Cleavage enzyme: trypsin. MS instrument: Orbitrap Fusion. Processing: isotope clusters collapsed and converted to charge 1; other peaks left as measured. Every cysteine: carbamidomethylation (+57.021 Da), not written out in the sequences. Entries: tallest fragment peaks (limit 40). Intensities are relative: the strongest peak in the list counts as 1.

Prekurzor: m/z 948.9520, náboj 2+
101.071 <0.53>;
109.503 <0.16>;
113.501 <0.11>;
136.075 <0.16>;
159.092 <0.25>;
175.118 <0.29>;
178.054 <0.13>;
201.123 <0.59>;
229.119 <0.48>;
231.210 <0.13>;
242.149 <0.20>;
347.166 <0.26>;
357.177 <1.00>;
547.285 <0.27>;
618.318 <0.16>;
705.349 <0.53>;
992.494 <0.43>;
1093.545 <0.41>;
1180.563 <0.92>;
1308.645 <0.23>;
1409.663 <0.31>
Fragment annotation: 101.071 -> Q immonium; 175.118 -> y1; 201.123 -> a2; 229.119 -> b2; 242.149 -> internal-IQ; 347.166 -> y3; 357.177 -> b3; 547.285 -> y5; 618.318 -> y6; 705.349 -> y7; 992.494 -> y10; 1093.545 -> y11; 1180.563 -> y12; 1308.645 -> y13; 1409.663 -> y14
Top candidate: DIQMTQSTSSLSASLGDR
Confidence: 0.99
Elemental formula: C75H129N23O32S; Matched intensity: 88%; Cleavages seen: 12 of 17; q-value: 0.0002